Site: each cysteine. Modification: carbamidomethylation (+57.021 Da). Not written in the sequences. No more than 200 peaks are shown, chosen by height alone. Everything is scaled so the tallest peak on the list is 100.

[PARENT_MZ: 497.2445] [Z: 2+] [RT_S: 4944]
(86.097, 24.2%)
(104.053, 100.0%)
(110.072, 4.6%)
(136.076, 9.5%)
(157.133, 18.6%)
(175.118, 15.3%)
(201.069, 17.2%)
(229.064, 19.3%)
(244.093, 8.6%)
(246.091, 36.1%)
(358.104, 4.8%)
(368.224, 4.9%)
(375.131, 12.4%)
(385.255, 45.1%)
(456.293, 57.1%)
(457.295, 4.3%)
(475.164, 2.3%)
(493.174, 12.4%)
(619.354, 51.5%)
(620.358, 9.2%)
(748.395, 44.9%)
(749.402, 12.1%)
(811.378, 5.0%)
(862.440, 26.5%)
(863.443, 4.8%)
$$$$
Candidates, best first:
- MNEYAPLR: confident, 99%
Formula: C43H68N12O13S
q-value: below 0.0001
Interpreted peaks:
* 86.097 = immonium L/I
* 104.053 = immonium M
* 136.076 = immonium Y
* 175.118 = y1
* 229.064 = b2-NH3
* 244.093 = int(NE)
* 246.091 = b2
* 358.104 = b3-NH3
* 368.224 = y3-NH3
* 375.131 = b3
* 385.255 = y3
* 456.293 = y4
* 457.295 = y4 M+1
* 619.354 = y5
* 620.358 = y5 M+1
* 748.395 = y6
* 749.402 = y6 M+1
* 862.440 = y7
* 863.443 = y7 M+1

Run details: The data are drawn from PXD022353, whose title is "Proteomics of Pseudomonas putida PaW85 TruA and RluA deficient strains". Sample: Pseudomonas putida KT2440. Sample details: strain: PaW85 (KT2440 isogenic); material: whole cells; genotype: truA deletion; medium: M9 glucose + casamino acids; time: mid-log phase. Digestion protease: trypsin. Instrument of acquisition: LTQ Orbitrap XL.